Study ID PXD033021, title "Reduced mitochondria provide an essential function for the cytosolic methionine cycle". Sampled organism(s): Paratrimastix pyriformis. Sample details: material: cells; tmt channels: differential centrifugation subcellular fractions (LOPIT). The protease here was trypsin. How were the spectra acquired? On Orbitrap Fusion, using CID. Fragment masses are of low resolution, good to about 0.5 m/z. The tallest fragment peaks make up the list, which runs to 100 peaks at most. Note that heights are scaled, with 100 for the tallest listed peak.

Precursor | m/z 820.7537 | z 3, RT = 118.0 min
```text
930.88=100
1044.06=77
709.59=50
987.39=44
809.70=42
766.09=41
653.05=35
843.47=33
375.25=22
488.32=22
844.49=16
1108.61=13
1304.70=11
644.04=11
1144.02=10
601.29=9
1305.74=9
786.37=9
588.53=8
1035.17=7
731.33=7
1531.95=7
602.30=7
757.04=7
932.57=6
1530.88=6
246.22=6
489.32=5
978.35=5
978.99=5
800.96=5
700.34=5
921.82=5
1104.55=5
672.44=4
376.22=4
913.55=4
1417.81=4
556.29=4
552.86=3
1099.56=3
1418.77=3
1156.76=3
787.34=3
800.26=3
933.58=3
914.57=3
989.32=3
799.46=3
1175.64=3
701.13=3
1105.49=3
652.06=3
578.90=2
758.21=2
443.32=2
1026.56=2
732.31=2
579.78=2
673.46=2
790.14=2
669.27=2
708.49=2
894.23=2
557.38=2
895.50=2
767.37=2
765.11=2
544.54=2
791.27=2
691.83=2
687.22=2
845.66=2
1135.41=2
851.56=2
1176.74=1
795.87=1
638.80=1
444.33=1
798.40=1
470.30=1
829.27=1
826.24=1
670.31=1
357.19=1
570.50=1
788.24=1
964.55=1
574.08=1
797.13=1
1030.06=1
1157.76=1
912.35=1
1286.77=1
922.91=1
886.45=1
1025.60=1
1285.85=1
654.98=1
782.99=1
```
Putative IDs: {"(tmt)-VDGTESNGDAELLSGNALIEAR": "99%"}
Mods: a TMT 6/10/11-plex tag on the N-terminus; Calculated monoisotopic mass: 2459.2343 Da; Intensity explained: 70%; Cleavages seen: 16 of 21; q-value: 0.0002; Protein: Ankyrin repeat protein (PAPYR_10338, A0ABQ8U654); Residues: 1119-1140; Protein's organism: Paratrimastix pyriformis; Precursor neutral mass: 2459.239 Da; Residues whose order the peaks leave open: V1-E5, S6-N7
Peak annotations: 246.22: y2, 375.25: y3, 488.32: y4, 601.29: y5, 672.44: y6, 786.37: y7, 843.47: y8, 1156.76: y11, 578.90: y11 2+, 731.33: b5, 932.57: b7, 989.32: b8, 1104.55: b9, 1175.64: b10, 1304.70: b11, 653.05: b11 2+, 1417.81: b12, 709.59: b12 2+, 1530.88: b13, 766.09: b13 2+, 809.70: b14 2+, 930.88: b17 2+, 987.39: b18 2+, 1144.02: b21 2+, 913.55: y9-NH3, 1026.56: y10-NH3, 700.34: b12-H2O 2+, 376.22: y3 isotope, 489.32: y4 isotope, 673.46: y6 isotope, 732.31: b5 isotope, 787.34: y7 isotope, 844.49: y8 isotope, 933.58: b7 isotope, 1105.49: b9 isotope, 1157.76: y11 isotope, 1176.74: b10 isotope, 1305.74: b11 isotope, 1418.77: b12 isotope, 1531.95: b13 isotope